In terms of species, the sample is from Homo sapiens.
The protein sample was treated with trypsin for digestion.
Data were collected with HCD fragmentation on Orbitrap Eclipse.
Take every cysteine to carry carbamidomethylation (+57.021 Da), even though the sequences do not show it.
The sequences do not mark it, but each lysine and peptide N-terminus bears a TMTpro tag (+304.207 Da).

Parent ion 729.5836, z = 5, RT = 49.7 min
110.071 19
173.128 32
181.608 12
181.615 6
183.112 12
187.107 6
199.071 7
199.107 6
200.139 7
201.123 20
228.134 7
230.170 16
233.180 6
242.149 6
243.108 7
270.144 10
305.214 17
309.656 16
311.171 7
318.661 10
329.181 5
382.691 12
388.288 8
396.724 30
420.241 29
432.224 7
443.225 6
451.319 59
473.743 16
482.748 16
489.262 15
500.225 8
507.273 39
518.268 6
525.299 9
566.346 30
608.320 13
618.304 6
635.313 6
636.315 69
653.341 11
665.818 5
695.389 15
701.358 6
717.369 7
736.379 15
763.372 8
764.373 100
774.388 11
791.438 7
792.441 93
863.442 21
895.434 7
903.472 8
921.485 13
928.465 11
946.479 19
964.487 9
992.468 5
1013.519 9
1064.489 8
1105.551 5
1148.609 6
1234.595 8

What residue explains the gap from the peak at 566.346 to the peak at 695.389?
Spacing 129.043 -> glutamate (E), residue mass 129.043.

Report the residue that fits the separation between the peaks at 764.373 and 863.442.
Between the peaks lies a gap of 99.069, matching valine (V), for which the residue mass is 99.068.

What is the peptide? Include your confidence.
DSEQVTVSLQNLGIHAGAYHANLEPEDK
Confidence: confident

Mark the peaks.
H immonium: 110.071
int(VT-CO): 173.128
int(VT-H2O): 183.112
int(VS): 187.107
int(QV-CO): 200.139
int(VT): 201.123
int(QV): 228.134
int(LQ): 242.149
int(QN): 243.108
whole tag: 305.214
int(QVT-H2O): 311.171
int(QVT): 329.181
y4^2: 396.724
b1: 420.241
int(SLQN): 443.225
y1: 451.319
b2-H2O: 489.262
b2: 507.273
y2: 566.346
a3: 608.320
b3-H2O: 618.304
b3: 636.315
y3: 695.389
a4: 736.379
b4: 764.373
y4: 792.441
b5: 863.442
y5-H2O: 903.472
y5: 921.485
y14^2: 928.465
b6-H2O: 946.479
b6: 964.487
y16^2: 1013.519
y7: 1148.609

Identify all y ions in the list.
y1, y2, y3, y4, y5, y7, y14 and y16.